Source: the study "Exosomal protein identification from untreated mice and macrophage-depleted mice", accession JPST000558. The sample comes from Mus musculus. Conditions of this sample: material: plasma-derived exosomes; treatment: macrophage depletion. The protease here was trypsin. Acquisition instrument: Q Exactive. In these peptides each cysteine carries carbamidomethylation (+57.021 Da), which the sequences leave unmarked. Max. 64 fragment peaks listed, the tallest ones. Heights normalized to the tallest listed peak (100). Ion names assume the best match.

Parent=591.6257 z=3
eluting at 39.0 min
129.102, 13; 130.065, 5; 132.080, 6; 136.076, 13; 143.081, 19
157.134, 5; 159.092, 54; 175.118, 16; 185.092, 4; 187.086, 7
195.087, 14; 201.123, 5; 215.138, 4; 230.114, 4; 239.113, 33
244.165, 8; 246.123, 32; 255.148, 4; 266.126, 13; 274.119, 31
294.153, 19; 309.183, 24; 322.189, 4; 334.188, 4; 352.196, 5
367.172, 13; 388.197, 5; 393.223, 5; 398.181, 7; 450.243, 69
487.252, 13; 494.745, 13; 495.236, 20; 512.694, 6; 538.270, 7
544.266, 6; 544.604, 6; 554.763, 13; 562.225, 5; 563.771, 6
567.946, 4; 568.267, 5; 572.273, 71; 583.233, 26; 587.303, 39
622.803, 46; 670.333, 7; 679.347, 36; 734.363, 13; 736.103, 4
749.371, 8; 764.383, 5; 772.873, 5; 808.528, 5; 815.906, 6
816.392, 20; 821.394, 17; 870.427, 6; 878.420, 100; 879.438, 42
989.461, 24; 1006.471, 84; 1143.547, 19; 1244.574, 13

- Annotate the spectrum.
  143.081 is b2; 159.092 is W immonium; 175.118 is y1; 195.087 is internal HG; 215.138 is internal LT; 230.114 is b3; 239.113 is internal TH; 246.123 is internal SW-CO; 266.126 is internal HQ; 274.119 is internal SW; 294.153 is y5 2+; 322.189 is y2; 334.188 is internal LTH-H2O; 352.196 is internal LTH; 367.172 is internal THQ; 393.223 is y3; 398.181 is b4-H2O; 450.243 is y4; 494.745 is y9-H2O 2+; 495.236 is y9-NH3 2+; 544.266 is y14 3+; 544.604 is y14 3+ M+1; 563.771 is y10-NH3 2+; 567.946 is y15 3+; 572.273 is y10 2+; 587.303 is y5; 622.803 is y11 2+; 670.333 is y12-H2O 2+; 679.347 is y12 2+; 734.363 is y6; 749.371 is b7-H2O; 815.906 is y14 2+; 821.394 is y7; 878.420 is y8; 989.461 is y9-NH3; 1006.471 is y9; 1143.547 is y10; 1244.574 is y11

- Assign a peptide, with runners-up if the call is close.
  AASWLTHQGSFHGAFR
Certainty: 99%